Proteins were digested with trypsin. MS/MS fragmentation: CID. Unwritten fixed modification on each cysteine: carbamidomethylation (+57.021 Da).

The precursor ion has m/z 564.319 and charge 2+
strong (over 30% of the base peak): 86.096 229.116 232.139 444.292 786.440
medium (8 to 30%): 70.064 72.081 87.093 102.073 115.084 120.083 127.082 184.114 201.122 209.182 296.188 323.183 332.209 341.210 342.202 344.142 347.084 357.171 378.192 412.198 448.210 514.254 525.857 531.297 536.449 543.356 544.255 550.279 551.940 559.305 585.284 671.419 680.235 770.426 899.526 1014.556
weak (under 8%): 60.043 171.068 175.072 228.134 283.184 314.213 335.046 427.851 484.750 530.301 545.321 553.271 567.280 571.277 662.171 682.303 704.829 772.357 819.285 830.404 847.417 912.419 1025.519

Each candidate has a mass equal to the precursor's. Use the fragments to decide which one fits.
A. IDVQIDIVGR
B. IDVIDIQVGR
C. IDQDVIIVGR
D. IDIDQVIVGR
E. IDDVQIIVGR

IDIDQVIVGR, choice D. Matches among the b and y ions: 5 for A, 4 for B, 7 for C, 10 for D and 7 for E.

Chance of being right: 90%
Peak labels: 72.081 is Imm-V | 86.096 is Imm-L/I | 201.122 is a2 | 228.134 is internal QV | 229.116 is b2 | 232.139 is y2 | 314.213 is a3 | 342.202 is b3 | 344.142 is internal DID | 444.292 is y4 | 543.356 is y5 | 567.280 is b5-H2O | 585.284 is b5 | 671.419 is y6 | 786.440 is y7 | 899.526 is y8 | 1014.556 is y9